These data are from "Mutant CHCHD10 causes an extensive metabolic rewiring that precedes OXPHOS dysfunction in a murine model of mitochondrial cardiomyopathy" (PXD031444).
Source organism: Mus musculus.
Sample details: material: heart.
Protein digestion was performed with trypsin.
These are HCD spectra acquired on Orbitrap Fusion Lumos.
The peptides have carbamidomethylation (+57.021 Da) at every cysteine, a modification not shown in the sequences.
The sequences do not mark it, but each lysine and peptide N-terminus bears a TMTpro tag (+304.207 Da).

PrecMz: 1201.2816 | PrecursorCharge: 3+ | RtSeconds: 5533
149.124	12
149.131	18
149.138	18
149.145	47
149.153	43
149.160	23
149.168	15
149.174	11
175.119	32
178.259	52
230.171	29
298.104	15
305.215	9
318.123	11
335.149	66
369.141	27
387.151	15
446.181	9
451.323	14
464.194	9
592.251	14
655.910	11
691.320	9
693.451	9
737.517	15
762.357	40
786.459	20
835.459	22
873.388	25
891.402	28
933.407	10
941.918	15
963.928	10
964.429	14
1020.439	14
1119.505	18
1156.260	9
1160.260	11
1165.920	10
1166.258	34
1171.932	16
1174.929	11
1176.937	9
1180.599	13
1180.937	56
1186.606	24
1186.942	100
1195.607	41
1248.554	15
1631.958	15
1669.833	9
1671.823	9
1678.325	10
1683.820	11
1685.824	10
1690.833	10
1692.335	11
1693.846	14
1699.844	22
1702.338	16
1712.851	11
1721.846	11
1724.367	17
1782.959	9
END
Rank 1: KKMESDLTQLQTEVEEAVQECR with a calcium ion in place of two protons (+37.947 Da) (unlocalised)
Confidence in the match: 0.90
Species: Mus musculus
Peaks accounted for: 175.119 (y1), 305.215 (tag ion), 318.123 (y2-NH3), 335.149 (y2), 446.181 (y3-H2O), 464.194 (y3), 592.251 (y4), 691.320 (y5), 737.517 (b1), 762.357 (y6), 835.459 (b6²⁺), 873.388 (y7-H2O), 891.402 (y7), 1020.439 (y8), 1119.505 (y9), 1195.607 (parent-NH3³⁺), 1248.554 (y10)